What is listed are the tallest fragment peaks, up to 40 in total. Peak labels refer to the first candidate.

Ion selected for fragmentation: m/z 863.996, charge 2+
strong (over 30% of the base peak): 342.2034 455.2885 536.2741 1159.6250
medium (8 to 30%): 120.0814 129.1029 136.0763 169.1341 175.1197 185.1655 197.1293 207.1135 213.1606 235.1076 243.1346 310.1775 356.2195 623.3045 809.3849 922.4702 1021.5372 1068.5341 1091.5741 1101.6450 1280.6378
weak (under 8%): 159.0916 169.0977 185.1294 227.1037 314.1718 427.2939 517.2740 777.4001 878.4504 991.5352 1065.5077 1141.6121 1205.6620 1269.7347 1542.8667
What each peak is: y7 777.4001, y8 +T 878.4504, y9 +L 991.5352, y11 +PA 1159.6250, b2 +LV 213.1606, b3 +E 342.2034, b4 +L 455.2885, y1-H2O 129.1029, y11-H2O 1141.6121, a2 185.1655, a4 427.2939, int PA 169.0977, int AL 185.1294, int EL 243.1346, int ELI 356.2195
Putative peptide: LVELIPALTTGEETIK
How sure: good
Competing matches: none
Chemical formula: C78H135N17O26
Monoisotopic mass: 1725.9764 Da
Explained intensity: 50%
Order taken from the database: L1-V2, P6-A7, T10-K16

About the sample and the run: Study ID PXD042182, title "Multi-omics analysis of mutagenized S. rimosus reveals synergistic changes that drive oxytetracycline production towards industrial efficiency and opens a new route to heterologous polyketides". Taxon: Streptomyces rimosus subsp. rimosus. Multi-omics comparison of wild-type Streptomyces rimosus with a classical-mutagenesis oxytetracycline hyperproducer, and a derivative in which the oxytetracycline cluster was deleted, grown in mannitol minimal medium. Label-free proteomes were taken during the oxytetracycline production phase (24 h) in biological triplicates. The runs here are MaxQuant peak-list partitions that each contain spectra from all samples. Sample details: material: cells. Enzyme used for proteolysis: trypsin. The experiment used Q Exactive HF as its mass spectrometer. Fragments with a clear isotope pattern were recalculated as singly charged ions.